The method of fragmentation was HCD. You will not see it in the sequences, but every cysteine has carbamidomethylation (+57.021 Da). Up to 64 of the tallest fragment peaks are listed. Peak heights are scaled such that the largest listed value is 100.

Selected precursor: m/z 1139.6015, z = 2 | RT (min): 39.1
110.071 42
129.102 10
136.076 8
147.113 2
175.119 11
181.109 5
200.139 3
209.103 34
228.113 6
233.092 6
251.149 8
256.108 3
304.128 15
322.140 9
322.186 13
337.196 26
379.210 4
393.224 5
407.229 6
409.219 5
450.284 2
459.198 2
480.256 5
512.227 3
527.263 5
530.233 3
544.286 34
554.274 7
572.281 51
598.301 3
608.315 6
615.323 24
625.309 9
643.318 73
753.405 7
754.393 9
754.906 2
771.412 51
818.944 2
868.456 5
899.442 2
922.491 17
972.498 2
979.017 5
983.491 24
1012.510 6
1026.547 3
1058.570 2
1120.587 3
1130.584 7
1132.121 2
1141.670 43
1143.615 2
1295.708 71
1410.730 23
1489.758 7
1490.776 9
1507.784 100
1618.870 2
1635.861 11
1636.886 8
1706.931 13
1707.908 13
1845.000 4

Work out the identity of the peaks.
175.119 = y1, 322.186 = y2, 379.210 = y3, 608.315 = y6, 899.442 = y8, 1012.510 = y9, 1295.708 = y12, 1410.730 = y13, 1507.784 = y14, 754.393 = y14++, 1635.861 = y15, 1706.931 = y16, 922.491 = y17++, 322.140 = b3, 572.281 = b5, 643.318 = b6, 771.412 = b7, 868.456 = b8, 983.491 = b9, 979.017 = b19++, 1489.758 = y14-H2O, 1618.870 = y15-NH3, 233.092 = b2-H2O, 304.128 = b3-H2O, 554.274 = b5-H2O, 625.309 = b6-H2O, 753.405 = b7-H2O, 1490.776 = b14-NH3, 544.286 = a5, 615.323 = a6, 1130.584 = precursor-H2O++, 181.109 = int. HA-CO, 200.139 = int. AK, 209.103 = int. HA, 251.149 = int. LH, 337.196 = int. HAK, 393.224 = int. ALHA, 409.219 = int. SALH, 450.284 = int. LHAK, 110.071 = immonium H, 136.076 = immonium Y

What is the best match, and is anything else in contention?
YSALHAKPN[Deamidated]GLILQYGTAGFR
Estimated confidence: 0.99

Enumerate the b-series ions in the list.
b3, b5, b6, b7, b8, b9 and b19.

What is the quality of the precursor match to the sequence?
The calculated m/z is 1139.6026, so the error is -0.9 ppm.